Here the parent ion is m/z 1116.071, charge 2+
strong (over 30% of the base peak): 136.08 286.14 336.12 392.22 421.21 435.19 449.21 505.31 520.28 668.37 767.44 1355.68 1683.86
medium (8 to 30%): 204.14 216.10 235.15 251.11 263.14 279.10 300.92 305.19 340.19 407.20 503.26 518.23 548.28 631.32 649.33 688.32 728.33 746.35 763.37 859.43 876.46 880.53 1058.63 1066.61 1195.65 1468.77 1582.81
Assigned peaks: 204.14 (y2 +GK), 305.19 (y3 +T), 392.22 (y4 +S), 505.31 (y5 +L), 668.37 (y6 +Y), 767.44 (y7 +V), 880.53 (y8 +I), 1066.61 (y9 +W), 1195.65 (y10 +E), 1355.68 (y11 +C[Carbamidomethyl]), 1468.77 (y12 +I), 1582.81 (y13 +N), 1683.86 (y14 +T), 286.14 (b3 +IGD), 449.21 (b4 +Y), 548.28 (b5 +V), 649.33 (b6 +T), 763.37 (b7 +N), 876.46 (b8 +I), 631.32 (b6-H2O), 746.35 (b7-NH3), 859.43 (b8-NH3), 421.21 (a4), 520.28 (a5), 216.10 (internal TN), 235.15 (internal YV-CO), 251.11 (internal DY-CO), 263.14 (internal YV), 279.10 (internal DY), 336.12 (internal GDY), 435.19 (internal GDYV), 136.08 (Y immonium)
Sequence: IGDYVTNIC[Carbamidomethyl]EWIVYLSTGK [firm]

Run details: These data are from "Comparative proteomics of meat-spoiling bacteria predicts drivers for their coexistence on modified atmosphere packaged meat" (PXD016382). Conditions of this sample: material: bacterial cells; medium: meat simulation medium; time: exponential growth phase. The peptides result from digestion with trypsin. Instrument: Q Exactive HF-X; fragmentation: HCD.